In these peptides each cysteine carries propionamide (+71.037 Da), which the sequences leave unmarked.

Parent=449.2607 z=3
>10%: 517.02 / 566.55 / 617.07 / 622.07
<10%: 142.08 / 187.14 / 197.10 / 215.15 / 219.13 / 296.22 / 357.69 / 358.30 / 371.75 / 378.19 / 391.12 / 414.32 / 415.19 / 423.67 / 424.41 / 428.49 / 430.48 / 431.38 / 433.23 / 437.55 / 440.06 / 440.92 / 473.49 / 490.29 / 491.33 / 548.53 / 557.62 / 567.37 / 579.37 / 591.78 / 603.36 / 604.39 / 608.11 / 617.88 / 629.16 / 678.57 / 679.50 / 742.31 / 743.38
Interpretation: ITVSVNKGEGTLK
ID confidence: firm
Not ruled out: none in contention
Modifications: none; Formula: C58H104N16O20; Source protein: Heat shock protein 90 (Heat shock protein HtpG)(High temperature protein G) (htpG, Q18D10); Organism: Clostridioides difficile
Peak assignments:
- 473.49: y9^2+
- 517.02: y10^2+
- 566.55: y11^2+
- 617.07: y12^2+
- 215.15: b2
- 742.31: b7
- 296.22: b3-H2O
- 187.14: a2
- 743.38: b7 M+1

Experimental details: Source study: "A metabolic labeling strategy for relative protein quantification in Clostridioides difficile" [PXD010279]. The sample was taken from Clostridioides difficile 630. The sample: strain: 630Δerm; material: cells; extract: cytosolic protein fraction; medium: brain heart infusion (BHI) complex medium; time: late exponential phase; internal standard: 15N-labelled cells grown on 15N-CDCM. Enzyme used for proteolysis: trypsin. Instrument: LTQ Orbitrap Velos; fragmentation: CID. MS2 resolution: low (0.5 m/z tolerance).